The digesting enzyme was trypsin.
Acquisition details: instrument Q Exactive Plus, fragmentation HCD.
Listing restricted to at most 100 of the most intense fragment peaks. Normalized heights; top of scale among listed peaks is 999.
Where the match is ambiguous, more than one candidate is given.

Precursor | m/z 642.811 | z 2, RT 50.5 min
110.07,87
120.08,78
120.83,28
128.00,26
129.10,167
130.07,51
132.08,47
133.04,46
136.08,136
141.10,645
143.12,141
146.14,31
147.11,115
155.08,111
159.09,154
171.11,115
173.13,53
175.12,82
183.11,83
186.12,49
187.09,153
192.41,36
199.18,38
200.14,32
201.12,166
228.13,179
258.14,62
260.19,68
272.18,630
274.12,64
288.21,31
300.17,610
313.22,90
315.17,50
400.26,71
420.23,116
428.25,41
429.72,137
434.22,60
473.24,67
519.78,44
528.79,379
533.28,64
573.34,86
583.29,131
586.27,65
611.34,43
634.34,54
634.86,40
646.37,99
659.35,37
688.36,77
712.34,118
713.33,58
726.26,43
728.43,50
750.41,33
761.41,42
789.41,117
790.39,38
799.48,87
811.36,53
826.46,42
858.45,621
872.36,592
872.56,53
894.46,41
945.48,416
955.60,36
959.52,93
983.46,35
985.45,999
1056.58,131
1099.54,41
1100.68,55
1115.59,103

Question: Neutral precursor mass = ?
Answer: First m/z − 1.00728, then × 2: 1283.607 Da.

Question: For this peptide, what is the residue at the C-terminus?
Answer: Lysine [K].

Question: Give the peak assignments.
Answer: 985.45 = y7, 272.18 = a2, 300.17 = b2, 872.36 = y6, 129.10 = y1-H2O, 159.09 = Imm-W, 136.08 = Imm-Y, 583.29 = y4, 712.34 = y5, 420.23 = y3, 147.11 = y1, 260.19 = y2, 586.27 = y8++, 133.04 = Imm-C(cam)

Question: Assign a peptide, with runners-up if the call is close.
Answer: LWLC(cam)EYC(cam)LK - firm

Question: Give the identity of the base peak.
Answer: Ion y7 is the peak at m/z 985.45: the last 7 residues (LCEYCLK), charge 1+.

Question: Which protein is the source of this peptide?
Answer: Histone acetyltransferase KAT8 (KAT8, Q9H7Z6), residues 207 to 215.

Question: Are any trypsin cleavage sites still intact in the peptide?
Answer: Missed cleavages: none.